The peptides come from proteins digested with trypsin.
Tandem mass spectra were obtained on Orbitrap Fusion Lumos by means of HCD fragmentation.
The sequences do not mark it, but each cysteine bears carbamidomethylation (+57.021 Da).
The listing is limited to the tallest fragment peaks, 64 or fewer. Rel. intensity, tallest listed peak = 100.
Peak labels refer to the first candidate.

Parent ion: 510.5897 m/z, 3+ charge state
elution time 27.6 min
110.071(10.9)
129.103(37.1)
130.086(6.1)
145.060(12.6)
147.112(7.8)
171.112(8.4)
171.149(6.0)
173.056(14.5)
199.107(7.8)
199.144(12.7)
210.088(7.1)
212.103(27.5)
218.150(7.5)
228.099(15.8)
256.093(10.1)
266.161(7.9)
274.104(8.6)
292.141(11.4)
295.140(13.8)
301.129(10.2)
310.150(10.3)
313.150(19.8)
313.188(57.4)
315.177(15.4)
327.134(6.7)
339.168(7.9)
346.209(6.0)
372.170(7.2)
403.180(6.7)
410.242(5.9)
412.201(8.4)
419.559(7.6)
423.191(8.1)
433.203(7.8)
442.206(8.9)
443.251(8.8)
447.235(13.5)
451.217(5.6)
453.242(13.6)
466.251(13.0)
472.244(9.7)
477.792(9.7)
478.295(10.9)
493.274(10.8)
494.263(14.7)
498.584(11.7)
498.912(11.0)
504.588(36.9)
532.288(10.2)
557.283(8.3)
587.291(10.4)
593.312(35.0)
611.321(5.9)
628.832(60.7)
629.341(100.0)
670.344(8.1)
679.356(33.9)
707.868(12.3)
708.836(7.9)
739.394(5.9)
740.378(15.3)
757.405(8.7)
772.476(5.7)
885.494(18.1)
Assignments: 110.071: imm(H), 129.103: y1-H2O, 130.086: y1-NH3, 145.060: a2, 147.112: y1, 173.056: b2, 218.150: y2, 256.093: b3-H2O, 266.161: internal-HK, 274.104: b3, 301.129: internal-YH, 315.177: y5^2+, 327.134: b4-H2O, 346.209: y3, 372.170: internal-AYH, 412.201: internal-QPW, 419.559: y10^3+, 442.206: b8-H2O^2+, 443.251: y7^2+, 451.217: b8^2+, 453.242: y11^3+, 472.244: y12^3+, 504.588: parent-H2O^3+, 532.288: y4, 557.283: internal-YHKQ, 593.312: y9^2+, 628.832: y10^2+, 629.341: y5, 670.344: y11-H2O^2+, 679.356: y11^2+, 707.868: y12^2+, 740.378: y6-NH3, 757.405: y6, 885.494: y7
First choice: DGTAYHKQPWQAK
Confidence: high
Chemical formula: C69H100N20O20
Precursor mass error: +3.3 ppm
Intensity explained: 61%
Order not shown by the fragments: Y5-H6